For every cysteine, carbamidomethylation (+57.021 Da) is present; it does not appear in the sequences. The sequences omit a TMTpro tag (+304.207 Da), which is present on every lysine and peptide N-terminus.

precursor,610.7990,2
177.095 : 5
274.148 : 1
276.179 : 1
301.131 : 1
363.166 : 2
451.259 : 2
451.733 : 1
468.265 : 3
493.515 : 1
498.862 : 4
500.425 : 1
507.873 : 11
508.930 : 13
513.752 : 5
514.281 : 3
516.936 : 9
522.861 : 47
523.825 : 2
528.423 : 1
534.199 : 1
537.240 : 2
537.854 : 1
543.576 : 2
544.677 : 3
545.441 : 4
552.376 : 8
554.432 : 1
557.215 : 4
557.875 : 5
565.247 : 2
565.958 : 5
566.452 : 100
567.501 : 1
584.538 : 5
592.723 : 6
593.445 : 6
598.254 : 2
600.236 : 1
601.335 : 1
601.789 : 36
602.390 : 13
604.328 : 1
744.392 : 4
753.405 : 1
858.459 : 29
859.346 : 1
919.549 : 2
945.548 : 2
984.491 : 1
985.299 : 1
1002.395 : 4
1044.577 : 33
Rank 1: YFENWSA [45%]
Measured neutral mass: 1219.583 Da
Peak labels: 363.166 y3, 468.265 b1, 601.789 precursor-18(2+), 744.392 b3, 858.459 b4

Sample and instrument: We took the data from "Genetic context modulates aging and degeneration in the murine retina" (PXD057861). Sample from Mus musculus. Proteomics part of a multi-omics study of retinal aging across nine genetically diverse mouse strains (C57BL/6J, 129S1/SvImJ, NZO/HlLtJ, WSB/EiJ, CAST/EiJ, PWK/PhJ, NOD/ShiLtJ, A/J, BALB/cJ) at 4, 12 and 18+ months in both sexes. Retinal samples were randomized into TMTpro 16-plex multiplexes with a pooled carrier channel, so each run mixes strains and ages. Sample conditions: material: retina; mixed conditions: nine mouse strains at 4, 12 and 18 months, both sexes, plus pooled carrier channel. Protein digestion was performed with trypsin. The instrument was Orbitrap Eclipse, and the fragmentation method was CID.